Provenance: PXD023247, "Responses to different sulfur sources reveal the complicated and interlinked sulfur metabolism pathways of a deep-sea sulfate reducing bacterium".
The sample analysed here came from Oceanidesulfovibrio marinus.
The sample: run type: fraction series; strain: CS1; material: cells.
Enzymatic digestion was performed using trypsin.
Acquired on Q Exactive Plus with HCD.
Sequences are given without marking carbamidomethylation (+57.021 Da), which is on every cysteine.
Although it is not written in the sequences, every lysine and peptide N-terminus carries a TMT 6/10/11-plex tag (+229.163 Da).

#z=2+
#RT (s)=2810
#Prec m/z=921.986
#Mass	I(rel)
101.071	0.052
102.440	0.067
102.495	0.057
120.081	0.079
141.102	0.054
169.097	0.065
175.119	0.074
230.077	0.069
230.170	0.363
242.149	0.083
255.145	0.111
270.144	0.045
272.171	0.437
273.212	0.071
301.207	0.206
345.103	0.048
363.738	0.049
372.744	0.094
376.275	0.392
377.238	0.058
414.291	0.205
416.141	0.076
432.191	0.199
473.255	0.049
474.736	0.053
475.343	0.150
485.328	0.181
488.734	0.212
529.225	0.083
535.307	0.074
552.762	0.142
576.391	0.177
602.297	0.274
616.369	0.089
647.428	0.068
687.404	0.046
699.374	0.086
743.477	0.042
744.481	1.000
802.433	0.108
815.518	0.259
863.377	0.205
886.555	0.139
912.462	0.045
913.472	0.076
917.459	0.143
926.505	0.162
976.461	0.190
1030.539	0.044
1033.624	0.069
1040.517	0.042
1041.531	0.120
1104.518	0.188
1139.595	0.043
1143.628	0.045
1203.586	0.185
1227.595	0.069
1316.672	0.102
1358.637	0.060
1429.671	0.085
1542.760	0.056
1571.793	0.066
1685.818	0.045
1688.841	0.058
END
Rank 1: ALAMADDLLNQGEPR 0.99
Modified residues: only the fixed ones | Molecular formula: C75[13C]4H132N21[15N]O26S | Calculated monoisotopic mass: 1841.9508 Da | Matched intensity: 35% | Neutral mass: 1841.957 Da | Order not shown by the fragments: N10-E13
Ion assignments:
175.119 y(1)
272.171 y(2)
926.505 y(8)
1041.531 y(9)
1227.595 y(11)
1358.637 y(12)
1429.671 y(13)
1542.760 y(14)
301.207 b(1)
414.291 b(2)
485.328 b(3)
616.369 b(4)
687.404 b(5)
802.433 b(6)
917.459 b(7)
1030.539 b(8)
1143.628 b(9)
1571.793 b(13)
255.145 y(2)-NH3
273.212 a(1)
913.472 parent-NH3++
101.071 imm(Q)
230.170 whole tag